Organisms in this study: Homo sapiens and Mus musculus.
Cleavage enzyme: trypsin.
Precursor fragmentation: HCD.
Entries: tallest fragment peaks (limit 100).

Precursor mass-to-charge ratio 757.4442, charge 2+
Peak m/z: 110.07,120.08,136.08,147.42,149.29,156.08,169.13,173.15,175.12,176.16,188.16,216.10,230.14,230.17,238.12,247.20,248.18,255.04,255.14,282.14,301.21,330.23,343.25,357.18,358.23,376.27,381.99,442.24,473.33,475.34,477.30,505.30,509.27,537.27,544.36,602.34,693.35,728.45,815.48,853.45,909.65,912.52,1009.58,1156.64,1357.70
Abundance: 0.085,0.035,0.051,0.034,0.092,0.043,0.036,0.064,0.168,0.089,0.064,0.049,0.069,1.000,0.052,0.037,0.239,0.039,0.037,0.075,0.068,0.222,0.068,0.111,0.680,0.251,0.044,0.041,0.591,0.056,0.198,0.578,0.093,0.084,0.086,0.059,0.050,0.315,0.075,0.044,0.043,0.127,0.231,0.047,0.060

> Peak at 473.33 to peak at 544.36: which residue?
Taking the difference yields 71.03, in agreement with alanine (A), residue mass 71.04.

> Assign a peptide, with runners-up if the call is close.
[TMT6plex]-QFPPSPSAPK[TMT6plex]
Confidence in the match: near certain, 99%

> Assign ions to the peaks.
imm F = 120.08 | intact tag = 230.17 | int(PPS) = 282.14 | a1 = 330.23 | b1 = 358.23 | y1 = 376.27 | y2 = 473.33 | a2 = 477.30 | b2 = 505.30 | int(PPSPSA) = 537.27 | y3 = 544.36 | b3 = 602.34 | y5 = 728.45 | y6 = 815.48 | y8 = 1009.58 | y9 = 1156.64